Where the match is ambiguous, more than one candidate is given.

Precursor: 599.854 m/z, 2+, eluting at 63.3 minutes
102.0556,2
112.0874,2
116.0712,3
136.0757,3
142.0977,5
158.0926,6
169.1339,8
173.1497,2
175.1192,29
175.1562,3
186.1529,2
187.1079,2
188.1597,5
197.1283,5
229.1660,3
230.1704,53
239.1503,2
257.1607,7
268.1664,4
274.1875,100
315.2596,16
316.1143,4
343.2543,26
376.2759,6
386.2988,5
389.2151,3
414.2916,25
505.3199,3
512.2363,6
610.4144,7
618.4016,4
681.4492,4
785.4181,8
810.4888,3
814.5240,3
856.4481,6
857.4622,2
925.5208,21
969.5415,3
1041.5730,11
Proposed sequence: [TMT6plex]-LAPVAEDVR, 99%
Mods: a TMT 6/10/11-plex tag on the N-terminus
Formula: C50[13C]4H92N13[15N]O16
Calculated monoisotopic mass: 1197.6920 Da
Explained intensity: 85%
From protein: Apolipoprotein A-IV (APOA4, M3W955)
Protein's organism: Felis catus
Observed mass: 1197.693 Da
Order not shown by the fragments: P3-V4
Peak labels:
ion	m/z
imm. E	102.0556
imm. R-NH3	112.0874
y(1)-NH3	158.0926
internal-PV-CO	169.1339
y(1)	175.1192
internal-PV	197.1283
whole tag	230.1704
y(2)-NH3	257.1607
internal-APV	268.1664
y(2)	274.1875
a(1)	315.2596
internal-AED	316.1143
b(1)	343.2543
a(2)	386.2988
y(3)	389.2151
b(2)	414.2916
internal-PVAED	512.2363
b(4)	610.4144
b(5)	681.4492
y(7)	785.4181
b(6)	810.4888
y(8)	856.4481
b(7)	925.5208

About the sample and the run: The sample originates from Felis catus. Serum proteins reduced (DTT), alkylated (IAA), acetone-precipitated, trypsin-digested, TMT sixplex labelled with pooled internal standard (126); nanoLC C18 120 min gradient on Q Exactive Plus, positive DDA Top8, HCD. Protein cleavage by trypsin.